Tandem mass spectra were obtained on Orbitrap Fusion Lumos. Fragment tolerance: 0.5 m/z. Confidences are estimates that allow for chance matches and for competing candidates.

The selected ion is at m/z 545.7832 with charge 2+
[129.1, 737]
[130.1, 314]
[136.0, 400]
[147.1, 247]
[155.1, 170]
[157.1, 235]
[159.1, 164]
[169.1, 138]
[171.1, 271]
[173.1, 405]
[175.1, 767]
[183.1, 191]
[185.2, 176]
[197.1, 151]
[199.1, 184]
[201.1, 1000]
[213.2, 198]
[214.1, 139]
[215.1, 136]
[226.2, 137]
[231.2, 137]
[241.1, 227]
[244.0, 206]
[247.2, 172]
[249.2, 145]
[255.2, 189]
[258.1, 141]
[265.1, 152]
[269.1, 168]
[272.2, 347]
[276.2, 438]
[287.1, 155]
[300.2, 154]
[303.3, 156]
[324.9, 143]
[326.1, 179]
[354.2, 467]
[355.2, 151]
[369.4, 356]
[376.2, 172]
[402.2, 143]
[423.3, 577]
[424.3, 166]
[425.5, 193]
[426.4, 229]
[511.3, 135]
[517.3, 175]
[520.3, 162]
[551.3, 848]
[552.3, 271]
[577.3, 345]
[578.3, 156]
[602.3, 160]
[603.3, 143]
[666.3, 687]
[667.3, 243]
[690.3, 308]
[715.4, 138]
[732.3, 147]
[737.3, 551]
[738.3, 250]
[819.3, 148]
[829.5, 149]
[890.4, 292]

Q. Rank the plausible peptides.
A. (-17.03)-QELADKFTR
Confidence: almost certain

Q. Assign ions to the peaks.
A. {"y1-H2O+": 157.1, "y1+": 175.1, "b2+": 241.1, "y2-H2O+": 258.1, "y2+": 276.2, "a3+": 326.1, "b3+": 354.2, "b3+ isotope": 355.2, "y6++": 369.4, "y3+": 423.3, "y3+ isotope": 424.3, "y4+": 551.3, "y4+ isotope": 552.3, "y5+": 666.3, "y5+ isotope": 667.3, "y6+": 737.3, "y6+ isotope": 738.3}

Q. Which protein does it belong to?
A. Serine/threonine-protein phosphatase CPPED1 (Cpped1, Q66H71), residues 228 to 236.